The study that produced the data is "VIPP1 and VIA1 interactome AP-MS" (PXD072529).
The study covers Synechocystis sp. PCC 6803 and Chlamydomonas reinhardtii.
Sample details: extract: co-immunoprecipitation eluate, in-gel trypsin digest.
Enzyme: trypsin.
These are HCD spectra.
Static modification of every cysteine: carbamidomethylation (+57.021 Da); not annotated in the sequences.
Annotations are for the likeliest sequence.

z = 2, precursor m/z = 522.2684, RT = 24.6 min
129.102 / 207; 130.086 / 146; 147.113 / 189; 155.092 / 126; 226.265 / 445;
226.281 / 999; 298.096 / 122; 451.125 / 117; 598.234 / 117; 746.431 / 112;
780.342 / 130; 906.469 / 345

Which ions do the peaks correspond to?
y1 = 147.113, y7 = 746.431, y8 = 906.469, b2 = 298.096, b5 = 598.234, y1-H2O = 129.102, y1-NH3 = 130.086

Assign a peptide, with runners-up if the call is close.
HCVNSVSIK - 99%

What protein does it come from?
Peptide-methionine (R)-S-oxide reductase (CHLRE_14g615000v5, A0A2K3CXI9, Chlamydomonas reinhardtii), residues 157 to 165 (other genes whose proteins hold it: 1).

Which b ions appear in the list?
b2 and b5.

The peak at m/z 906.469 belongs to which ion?
Peak m/z 906.469 -> y8: the last 8 residues (CVNSVSIK), charge 1+.

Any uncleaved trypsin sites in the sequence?
No site was missed.